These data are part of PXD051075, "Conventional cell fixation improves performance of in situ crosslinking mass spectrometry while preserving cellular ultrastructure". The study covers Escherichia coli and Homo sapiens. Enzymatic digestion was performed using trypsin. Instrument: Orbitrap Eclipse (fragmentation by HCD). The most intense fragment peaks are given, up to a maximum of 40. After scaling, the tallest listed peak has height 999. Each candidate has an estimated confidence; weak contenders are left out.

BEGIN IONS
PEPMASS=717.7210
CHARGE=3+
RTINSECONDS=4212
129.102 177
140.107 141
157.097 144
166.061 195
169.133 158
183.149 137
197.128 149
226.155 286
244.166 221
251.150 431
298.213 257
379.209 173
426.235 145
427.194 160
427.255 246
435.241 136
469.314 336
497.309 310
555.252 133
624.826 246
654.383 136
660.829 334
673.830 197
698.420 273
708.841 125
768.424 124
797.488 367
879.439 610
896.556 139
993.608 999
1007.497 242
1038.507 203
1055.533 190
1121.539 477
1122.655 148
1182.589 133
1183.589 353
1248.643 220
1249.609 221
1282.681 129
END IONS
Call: IK[Propionyl]ELNNTC[Carbamidomethyl]EPVVTQPKPK, 0.80; something else, 0.20
Neutral mass: 2150.141 Da
Peak labels: 244.166 y2; 469.314 y4; 698.420 y6; 797.488 y7; 896.556 y8; 993.608 y9; 497.309 y9++; 1122.655 y10; 1282.681 y11; 298.213 b2; 427.255 b3; 654.383 b5; 768.424 b6; 435.241 b7++; 129.102 y1-H2O; 226.155 y2-H2O; 426.235 b7-H2O++; 169.133 int(PV-CO); 197.128 int(PV)